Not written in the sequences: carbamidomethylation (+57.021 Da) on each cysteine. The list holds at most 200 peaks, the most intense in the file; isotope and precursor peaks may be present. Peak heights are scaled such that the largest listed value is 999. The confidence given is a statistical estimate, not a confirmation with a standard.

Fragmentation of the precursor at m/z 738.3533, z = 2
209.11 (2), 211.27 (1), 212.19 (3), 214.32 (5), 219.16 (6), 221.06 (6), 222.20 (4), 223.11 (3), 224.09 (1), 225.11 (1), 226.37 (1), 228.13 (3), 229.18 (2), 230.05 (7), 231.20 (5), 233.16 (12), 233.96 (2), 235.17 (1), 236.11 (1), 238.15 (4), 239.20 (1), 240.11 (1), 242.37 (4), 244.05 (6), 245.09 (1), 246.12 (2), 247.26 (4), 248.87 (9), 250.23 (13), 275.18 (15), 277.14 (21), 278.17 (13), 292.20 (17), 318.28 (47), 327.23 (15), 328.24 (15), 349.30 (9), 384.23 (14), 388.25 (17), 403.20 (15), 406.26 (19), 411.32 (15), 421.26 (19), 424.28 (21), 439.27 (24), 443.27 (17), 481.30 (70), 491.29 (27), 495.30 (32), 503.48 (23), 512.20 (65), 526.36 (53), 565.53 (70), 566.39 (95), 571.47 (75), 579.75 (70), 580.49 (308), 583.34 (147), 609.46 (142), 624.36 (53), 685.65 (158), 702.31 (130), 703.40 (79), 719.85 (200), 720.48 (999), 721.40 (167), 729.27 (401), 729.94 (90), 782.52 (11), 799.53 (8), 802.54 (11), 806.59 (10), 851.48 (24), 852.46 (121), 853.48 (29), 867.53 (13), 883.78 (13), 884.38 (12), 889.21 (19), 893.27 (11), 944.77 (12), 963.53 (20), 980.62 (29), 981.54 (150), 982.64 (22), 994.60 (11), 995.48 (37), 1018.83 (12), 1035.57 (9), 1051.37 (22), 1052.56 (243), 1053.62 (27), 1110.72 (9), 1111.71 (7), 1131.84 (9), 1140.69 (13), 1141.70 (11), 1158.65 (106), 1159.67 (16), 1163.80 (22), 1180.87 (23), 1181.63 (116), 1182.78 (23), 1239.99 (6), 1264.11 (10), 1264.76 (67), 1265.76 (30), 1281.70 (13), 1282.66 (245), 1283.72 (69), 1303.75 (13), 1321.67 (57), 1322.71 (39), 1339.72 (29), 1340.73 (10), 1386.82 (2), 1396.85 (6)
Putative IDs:
* GK[Label:13C(6)15N(2)]TEAEDQQYYK[Label:13C(6)15N(2)], probability 0.99
Modified residues: a heavy SILAC label on K2 and a heavy SILAC label on K12
Elemental formula: C51[13C]12H94N12[15N]4O24
Monoisotopic mass: 1474.6911 Da
Error: +0.7 ppm
Share of listed intensity explained: 57%
Bonds covered: 9 of 11
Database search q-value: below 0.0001
Species: Staphylococcus aureus
Residues whose order the peaks leave open: G1-K2, D7-Q8
Annotation:
  277.14 b3-H2O
  318.28 y2
  424.28 b4
  481.30 y3
  491.29 y7^2
  495.30 b5
  609.46 y4
  624.36 b6
  720.48 y5-NH3
  729.27 parent-H2O^2
  852.46 y6
  853.48 y6 M+1
  963.53 y7-H2O
  981.54 y7
  982.64 y7 M+1
  995.48 b9
  1052.56 y8
  1053.62 y8 M+1
  1158.65 b10
  1159.67 b10 M+1
  1181.63 y9
  1182.78 y9 M+1
  1264.76 y10-H2O
  1265.76 y10-H2O M+1
  1282.66 y10
  1283.72 y10 M+1
  1321.67 b11
  1322.71 b11 M+1

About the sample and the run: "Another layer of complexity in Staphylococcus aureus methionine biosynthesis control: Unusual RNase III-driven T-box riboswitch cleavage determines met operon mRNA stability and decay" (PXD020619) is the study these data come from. Organism(s): Staphylococcus aureus subsp. aureus str. Newman. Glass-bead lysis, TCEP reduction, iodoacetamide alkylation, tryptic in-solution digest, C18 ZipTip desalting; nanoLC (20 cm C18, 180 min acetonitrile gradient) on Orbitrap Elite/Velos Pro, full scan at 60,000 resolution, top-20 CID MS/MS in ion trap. Sample details: strain: Newman; material: cells; medium: chemically defined medium without methionine; treatment: methionine addition after methionine deprivation; dose: 10 mM methionine. The protease used was trypsin. Fragment m/z values are accurate only to about 0.5.